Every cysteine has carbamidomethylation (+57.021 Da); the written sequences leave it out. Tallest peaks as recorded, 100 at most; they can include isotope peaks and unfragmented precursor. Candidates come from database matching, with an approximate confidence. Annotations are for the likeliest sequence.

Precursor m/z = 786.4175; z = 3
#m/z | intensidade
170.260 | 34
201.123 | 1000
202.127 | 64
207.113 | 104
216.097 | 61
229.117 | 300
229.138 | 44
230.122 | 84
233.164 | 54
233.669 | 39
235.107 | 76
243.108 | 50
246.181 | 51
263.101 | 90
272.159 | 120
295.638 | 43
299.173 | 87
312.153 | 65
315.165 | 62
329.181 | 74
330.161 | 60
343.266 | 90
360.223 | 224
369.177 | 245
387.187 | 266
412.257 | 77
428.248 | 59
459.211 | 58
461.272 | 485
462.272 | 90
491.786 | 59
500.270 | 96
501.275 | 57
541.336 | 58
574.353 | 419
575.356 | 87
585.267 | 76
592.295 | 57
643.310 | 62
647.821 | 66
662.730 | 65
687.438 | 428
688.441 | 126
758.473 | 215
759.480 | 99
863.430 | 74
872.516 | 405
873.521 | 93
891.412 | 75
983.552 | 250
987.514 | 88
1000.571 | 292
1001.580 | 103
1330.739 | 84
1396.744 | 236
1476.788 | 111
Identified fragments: y2 (246.181) | y3 (360.223) | y4 (461.272) | y5 (574.353) | y6 (687.438) | y7 (758.473) | y8 (872.516) | y9 (1000.571) | y13 (1476.788) | b2 (229.117) | b3 (330.161) | b4 (387.187) | b5 (500.270) | y8-NH3++ (428.248) | y9-NH3 (983.552) | y9-H2O++ (491.786) | b3-H2O (312.153) | b4-H2O (369.177) | b8-H2O (863.430) | a2 (201.123) | internal FS-CO (207.113) | internal TN (216.097) | internal FS (235.107) | internal QN (243.108) | internal FD (263.101) | internal ITG (272.159) | internal NAL (299.173) | internal TNV (315.165) | internal LTN (329.181) | a2 isotope (202.127) | b2 isotope (230.122) | y4 isotope (462.272) | b5 isotope (501.275) | y5 isotope (575.356) | y6 isotope (688.441) | y7 isotope (759.480) | y8 isotope (873.521) | y9 isotope (1001.580)
ID: DITGLFSFFDTLQNALLTNVK
Estimated probability: 99%
Elemental formula: C109H169N25O33
Precursor mass error: -0.3 ppm
Matched intensity: 84%
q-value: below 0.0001
Precursor neutral mass: 2356.231 Da
Order not fixed by the main ion series: D1-I2, F6-F8, F9-L12, V20-K21

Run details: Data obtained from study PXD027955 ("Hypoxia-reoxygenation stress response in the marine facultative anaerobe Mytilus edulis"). The biological source of the sample is Mytilus edulis. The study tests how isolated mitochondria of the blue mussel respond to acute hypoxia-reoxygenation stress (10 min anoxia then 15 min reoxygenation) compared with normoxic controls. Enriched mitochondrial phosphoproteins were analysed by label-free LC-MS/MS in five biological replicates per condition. Sample details: material: digestive gland mitochondria; extract: phosphoprotein enrichment; treatment: hypoxia-reoxygenation (10 min anoxia, 15 min reoxygenation). The protease here was trypsin. Instrument | Q Exactive.